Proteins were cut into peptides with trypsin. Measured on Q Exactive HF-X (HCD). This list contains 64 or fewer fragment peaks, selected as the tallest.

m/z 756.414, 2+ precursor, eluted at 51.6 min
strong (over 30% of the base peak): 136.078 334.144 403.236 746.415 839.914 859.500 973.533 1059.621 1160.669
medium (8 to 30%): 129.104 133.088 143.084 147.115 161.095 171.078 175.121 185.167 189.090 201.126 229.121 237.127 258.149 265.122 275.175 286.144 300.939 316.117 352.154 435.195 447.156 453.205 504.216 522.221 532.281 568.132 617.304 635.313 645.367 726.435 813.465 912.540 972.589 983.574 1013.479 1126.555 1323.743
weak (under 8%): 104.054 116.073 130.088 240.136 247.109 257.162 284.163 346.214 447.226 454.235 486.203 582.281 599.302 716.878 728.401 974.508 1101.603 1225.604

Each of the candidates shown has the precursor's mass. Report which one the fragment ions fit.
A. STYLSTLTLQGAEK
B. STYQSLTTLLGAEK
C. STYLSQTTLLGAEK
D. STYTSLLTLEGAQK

D, sequence STYTSLLTLEGAQK. Matched b and y ions stand at 8 for A, 4 for B, 4 for C and 14 for D.

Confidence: 0.99
Labelled peaks:
147.115: y(1)
275.175: y(2)
346.214: y(3)
403.236: y(4)
532.281: y(5)
645.367: y(6)
746.415: y(7)
859.500: y(8)
972.589: y(9)
1059.621: y(10)
1160.669: y(11)
1323.743: y(12)
189.090: b(2)
352.154: b(3)
453.205: b(4)
129.104: y(1)-H2O
130.088: y(1)-NH3
258.149: y(2)-NH3
728.401: y(7)-H2O
171.078: b(2)-H2O
334.144: b(3)-H2O
435.195: b(4)-H2O
635.313: b(6)-H2O
161.095: a(2)
201.126: int(SL)
237.127: int(TY-CO)
247.109: int(TY-H2O)
265.122: int(TY)
136.078: immonium Y